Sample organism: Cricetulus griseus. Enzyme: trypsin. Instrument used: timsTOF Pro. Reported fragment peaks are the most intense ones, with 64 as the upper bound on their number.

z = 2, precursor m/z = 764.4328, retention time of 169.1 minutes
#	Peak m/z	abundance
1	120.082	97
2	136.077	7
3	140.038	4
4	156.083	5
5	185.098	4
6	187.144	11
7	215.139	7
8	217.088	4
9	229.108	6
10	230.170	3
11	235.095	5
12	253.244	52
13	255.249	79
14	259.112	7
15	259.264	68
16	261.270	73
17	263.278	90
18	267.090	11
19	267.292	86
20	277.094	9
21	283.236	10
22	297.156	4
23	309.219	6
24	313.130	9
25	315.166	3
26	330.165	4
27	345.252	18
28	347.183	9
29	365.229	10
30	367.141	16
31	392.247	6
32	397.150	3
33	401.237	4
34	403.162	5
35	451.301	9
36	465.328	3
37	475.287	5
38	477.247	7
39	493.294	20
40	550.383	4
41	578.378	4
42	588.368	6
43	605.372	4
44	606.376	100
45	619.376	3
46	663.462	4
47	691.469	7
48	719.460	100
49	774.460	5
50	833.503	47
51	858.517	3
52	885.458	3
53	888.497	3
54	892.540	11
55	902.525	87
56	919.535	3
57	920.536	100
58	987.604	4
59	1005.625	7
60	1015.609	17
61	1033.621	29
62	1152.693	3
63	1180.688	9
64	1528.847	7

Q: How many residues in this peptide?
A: Peptide length = 11 residues.

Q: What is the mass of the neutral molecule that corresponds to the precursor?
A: The expression (m/z − 1.00728) × 2 evaluates to 1526.851 Da.

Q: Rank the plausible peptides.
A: (+304.21)-STLINSLFLTD
Assignment confidence: confident

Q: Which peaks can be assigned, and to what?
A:
235.10  y2
392.25  b1
493.29  b2
606.38  b3
719.46  b4
833.50  b5
920.54  b6
1033.62  b7
1180.69  b8
330.17  y3-H2O
475.29  b2-H2O
588.37  b3-H2O
902.53  b6-H2O
1015.61  b7-H2O
578.38  a3
691.47  a4
892.54  a6
1005.63  a7
1152.69  a8
187.14  internal TL-CO
215.14  internal TL
297.16  internal INS-H2O
315.17  internal INS
120.08  immonium F

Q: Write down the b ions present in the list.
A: b1, b2, b3, b4, b5, b6, b7 and b8.

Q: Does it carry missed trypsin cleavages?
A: None were missed.

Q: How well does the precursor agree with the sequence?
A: The theoretical value, m/z 764.4331, yields a relative error of -0.4 ppm.